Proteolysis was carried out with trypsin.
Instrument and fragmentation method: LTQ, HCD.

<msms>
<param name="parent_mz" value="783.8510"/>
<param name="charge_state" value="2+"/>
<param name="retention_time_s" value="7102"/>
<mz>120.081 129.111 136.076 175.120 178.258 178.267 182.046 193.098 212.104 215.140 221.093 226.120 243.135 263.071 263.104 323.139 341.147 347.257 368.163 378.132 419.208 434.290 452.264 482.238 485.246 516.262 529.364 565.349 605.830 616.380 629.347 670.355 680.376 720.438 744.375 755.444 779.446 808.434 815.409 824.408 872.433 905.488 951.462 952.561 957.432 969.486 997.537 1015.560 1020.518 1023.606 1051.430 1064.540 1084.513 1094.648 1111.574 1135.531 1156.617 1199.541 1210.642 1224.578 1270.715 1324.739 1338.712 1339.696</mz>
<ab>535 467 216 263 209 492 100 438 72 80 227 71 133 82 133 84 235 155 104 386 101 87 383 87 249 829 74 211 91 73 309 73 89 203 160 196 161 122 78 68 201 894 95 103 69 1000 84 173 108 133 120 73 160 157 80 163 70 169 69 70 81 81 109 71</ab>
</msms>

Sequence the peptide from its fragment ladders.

Converting the precursor at m/z 783.8510 (2+) to neutral mass gives 1565.687 Da.

Series: y; read from: C-terminus; start: water plus a proton (19.018):
y1 175.120: +156.102 = R
y3 419.208: +244.088 = possibly D + E, or M(+15.99) + P
y4 516.262: +97.054 = P
y5 629.347: +113.085 = L/I
y6 744.375: +115.028 = D
y7 815.409: +71.034 = A
y8 872.433: +57.024 = G
y9 969.486: +97.053 = P
y10 1084.513: +115.027 = D
y11 1199.541: +115.028 = D
MH+ - last y ion: 367.15 = an unread stretch

Take a proton (1.007) as the start and read the b series from the N-terminus:
b2 221.093: +220.086 = possibly G + Y
b3 368.163: +147.070 = F

These singly charged ions give only part of the sequence: <gap 220.086>FDDPGADLP<gap 244.088>R. L stands for leucine or isoleucine, which have the same mass.

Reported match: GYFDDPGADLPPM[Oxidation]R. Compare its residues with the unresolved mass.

GY weighs 220.085, for the gap of 220.086.
PM[Oxidation] weighs 244.088, for the gap of 244.088.
Whole peptide: calculated 1565.682 Da, measured 1565.687.

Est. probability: 99%
Peak assignments: {"969.486": "y9", "905.488": "y9-CH4SO", "516.262": "y4", "120.081": "imm(F)", "193.098": "a2", "378.132": "internal FDD", "452.264": "y4-CH4SO", "629.347": "y5", "175.120": "y1", "485.246": "y9++", "341.147": "internal DPGA", "221.093": "b2", "136.076": "imm(Y)", "565.349": "y5-CH4SO", "872.433": "y8", "1199.541": "y11", "1084.513": "y10", "744.375": "y6", "263.104": "internal FD", "808.434": "y8-CH4SO", "1020.518": "y10-CH4SO", "368.163": "b3", "419.208": "y3", "680.376": "y6-CH4SO", "815.409": "y7", "226.120": "internal PGA"}